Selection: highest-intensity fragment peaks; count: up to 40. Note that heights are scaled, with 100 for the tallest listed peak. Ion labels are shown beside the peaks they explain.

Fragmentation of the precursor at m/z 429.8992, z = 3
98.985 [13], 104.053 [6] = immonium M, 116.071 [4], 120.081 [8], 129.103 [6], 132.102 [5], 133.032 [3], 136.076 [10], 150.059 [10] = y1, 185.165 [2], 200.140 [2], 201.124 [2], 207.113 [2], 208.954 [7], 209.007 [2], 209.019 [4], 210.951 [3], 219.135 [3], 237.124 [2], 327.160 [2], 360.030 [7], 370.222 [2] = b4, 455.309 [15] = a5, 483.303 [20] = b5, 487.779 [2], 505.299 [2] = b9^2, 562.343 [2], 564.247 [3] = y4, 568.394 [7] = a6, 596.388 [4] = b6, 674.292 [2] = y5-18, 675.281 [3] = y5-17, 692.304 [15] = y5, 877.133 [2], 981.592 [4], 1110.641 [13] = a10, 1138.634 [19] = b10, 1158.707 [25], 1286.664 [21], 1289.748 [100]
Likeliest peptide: GRVGLLQREEM, 0.99
Modified residues: none | Elemental formula: C53H94N18O17S | Monoisotopic mass: 1286.6765 Da | Error: -0.6 ppm | Cleavages seen: 6 of 10 | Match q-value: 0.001 | Source protein: SUN domain-containing protein 2 (SUN2, Q9UH99) | Residues: 471-481 | Protein's organism: Homo sapiens

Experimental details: The biological source of the sample is Homo sapiens. Experimental condition: material: lung tumor tissue; clinical group: non-small cell lung carcinoma; extract: MHC class I immunoprecipitation (W6/32), eluted peptides. Digestion enzyme: none used. Instrument used: orbitrap.